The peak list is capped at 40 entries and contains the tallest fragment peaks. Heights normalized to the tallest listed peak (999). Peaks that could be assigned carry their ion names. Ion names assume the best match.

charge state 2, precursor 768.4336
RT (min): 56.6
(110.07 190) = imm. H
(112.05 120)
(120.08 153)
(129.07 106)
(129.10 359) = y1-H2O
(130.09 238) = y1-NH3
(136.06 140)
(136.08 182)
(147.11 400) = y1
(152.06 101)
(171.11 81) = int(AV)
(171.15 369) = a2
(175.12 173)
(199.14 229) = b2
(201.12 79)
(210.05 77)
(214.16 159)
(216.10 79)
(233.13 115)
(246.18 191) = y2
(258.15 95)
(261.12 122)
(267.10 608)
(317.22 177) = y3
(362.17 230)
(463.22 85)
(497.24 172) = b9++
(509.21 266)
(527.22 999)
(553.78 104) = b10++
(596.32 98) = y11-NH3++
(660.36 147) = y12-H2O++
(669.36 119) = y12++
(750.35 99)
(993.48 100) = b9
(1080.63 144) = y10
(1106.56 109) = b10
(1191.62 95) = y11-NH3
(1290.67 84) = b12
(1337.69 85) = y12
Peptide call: VVEQGTHNQLLAVK 0.99
Modified residues: none
Molecular formula: C67H114N20O21
Monoisotopic mass: 1534.8467 Da
Precursor error: +3.8 ppm
Share of listed intensity explained: 47%
Bonds covered: 7 of 13
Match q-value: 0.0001
Protein match: p-GlycoProtein related (pgp-8, G5EG03)
Position in protein: 1217-1230
Species: Caenorhabditis elegans
Neutral mass: 1534.853 Da
Residues the ladder does not order: E3-Q4, G5-Q9

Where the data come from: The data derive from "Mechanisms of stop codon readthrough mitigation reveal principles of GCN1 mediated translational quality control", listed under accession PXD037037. The study covers Caenorhabditis elegans and Homo sapiens. Cleavage enzyme: trypsin. Tandem mass spectra were obtained on Q Exactive HF by means of HCD fragmentation.